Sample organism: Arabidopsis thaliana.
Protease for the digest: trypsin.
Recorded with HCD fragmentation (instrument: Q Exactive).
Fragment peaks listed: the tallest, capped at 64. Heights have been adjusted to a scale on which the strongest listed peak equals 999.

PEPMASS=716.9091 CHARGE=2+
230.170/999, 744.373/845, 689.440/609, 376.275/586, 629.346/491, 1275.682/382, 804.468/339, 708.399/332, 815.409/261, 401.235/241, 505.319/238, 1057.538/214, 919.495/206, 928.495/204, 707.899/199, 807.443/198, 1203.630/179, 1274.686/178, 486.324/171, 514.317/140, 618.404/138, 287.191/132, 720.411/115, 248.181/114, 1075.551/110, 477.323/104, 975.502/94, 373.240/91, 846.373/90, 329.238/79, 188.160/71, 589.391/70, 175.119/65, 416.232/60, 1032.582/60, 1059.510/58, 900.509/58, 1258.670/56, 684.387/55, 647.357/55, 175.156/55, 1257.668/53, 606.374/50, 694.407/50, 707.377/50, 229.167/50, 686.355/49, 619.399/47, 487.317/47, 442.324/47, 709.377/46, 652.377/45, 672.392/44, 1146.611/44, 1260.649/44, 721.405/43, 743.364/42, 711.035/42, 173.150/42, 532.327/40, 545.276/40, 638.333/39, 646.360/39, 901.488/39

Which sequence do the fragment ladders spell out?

Neutral mass 1431.804 Da (precursor m/z 716.9091, 2+).

Reading from the C-terminal end, the y series starts at water plus a proton (19.018):
y1 376.275: +357.257 = K(+229.16)
y2 505.319: +129.044 = E
y3 618.404: +113.085 = L/I
y4 689.440: +71.036 = A
y5 804.468: +115.028 = D
y6 919.495: +115.027 = D
y7 1032.582: +113.087 = L/I
y8 1146.611: +114.029 = N
Delta mass, final y ion to intact peptide (MH+): 286.20 = G with the terminal +229.16

With a proton (1.007) as the starting point, the b ladder from the N-terminus reads:
b1 287.191: +286.184 = G with the terminal +229.16
b2 401.235: +114.044 = N
b3 514.317: +113.082 = L/I
b4 629.346: +115.029 = D
b5 744.373: +115.027 = D
b6 815.409: +71.036 = A
b7 928.495: +113.086 = L/I
b8 1057.538: +129.043 = E
What remains between the final b ion and the whole peptide (MH+, less water)? 357.26 = K(+229.16)

The matching peptide is [TMT6plex]-GNIDDALEK[TMT6plex]; 1431.798 Da is its calculated mass. Caveat: nothing in these steps tells L from I.

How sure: 0.99
Fragment annotation: 230.17 [cleaved tag]; 287.19 [b1]; 373.24 [a2]; 376.28 [y1]; 401.24 [b2]; 486.32 [a3]; 505.32 [y2]; 514.32 [b3]; 618.40 [y3]; 629.35 [b4]; 689.44 [y4]; 707.90 [p-H2O++]; 708.40 [p-NH3++]; 744.37 [b5]; 804.47 [y5]; 815.41 [b6]; 901.49 [y6-H2O]; 919.50 [y6]; 928.50 [b7]; 1032.58 [y7]; 1057.54 [b8]; 1146.61 [y8]